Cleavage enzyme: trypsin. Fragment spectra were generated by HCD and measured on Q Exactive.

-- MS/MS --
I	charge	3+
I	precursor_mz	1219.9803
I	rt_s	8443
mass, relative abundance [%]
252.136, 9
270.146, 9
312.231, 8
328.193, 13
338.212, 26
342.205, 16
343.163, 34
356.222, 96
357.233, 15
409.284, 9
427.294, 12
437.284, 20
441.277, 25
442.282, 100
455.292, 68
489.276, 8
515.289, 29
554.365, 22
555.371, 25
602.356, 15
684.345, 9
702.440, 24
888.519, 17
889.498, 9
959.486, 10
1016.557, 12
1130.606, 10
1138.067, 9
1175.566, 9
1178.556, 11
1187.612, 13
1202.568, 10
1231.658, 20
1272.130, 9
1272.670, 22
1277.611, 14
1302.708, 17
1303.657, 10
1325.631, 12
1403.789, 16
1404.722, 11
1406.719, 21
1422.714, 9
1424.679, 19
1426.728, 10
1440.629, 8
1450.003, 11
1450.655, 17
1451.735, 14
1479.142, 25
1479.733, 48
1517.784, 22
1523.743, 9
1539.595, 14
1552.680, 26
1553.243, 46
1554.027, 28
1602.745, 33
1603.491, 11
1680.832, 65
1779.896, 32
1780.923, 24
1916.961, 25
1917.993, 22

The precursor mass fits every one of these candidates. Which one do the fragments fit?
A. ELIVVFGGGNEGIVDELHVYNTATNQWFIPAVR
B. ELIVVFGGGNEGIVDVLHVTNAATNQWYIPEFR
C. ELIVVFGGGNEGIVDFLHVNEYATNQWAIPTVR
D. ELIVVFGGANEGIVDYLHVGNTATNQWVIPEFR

Select A (ELIVVFGGGNEGIVDELHVYNTATNQWFIPAVR). Matched b and y ions: 16 for A, 5 for B, 4 for C and 3 for D.

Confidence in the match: 99%
Peak labels:
312.23 int IVV
328.19 y3-NH3+
338.21 b3-H2O+
356.22 b3+
427.29 a4+
437.28 b4-H2O+
442.28 y4+
455.29 b4+
554.37 b5+
555.37 y5+
702.44 y6+
888.52 y7+
1016.56 y8+
1130.61 y9+
1231.66 y10+
1272.13 y22++
1302.71 y11+
1517.78 y13+
1680.83 y14+
1779.90 y15+
1916.96 y16+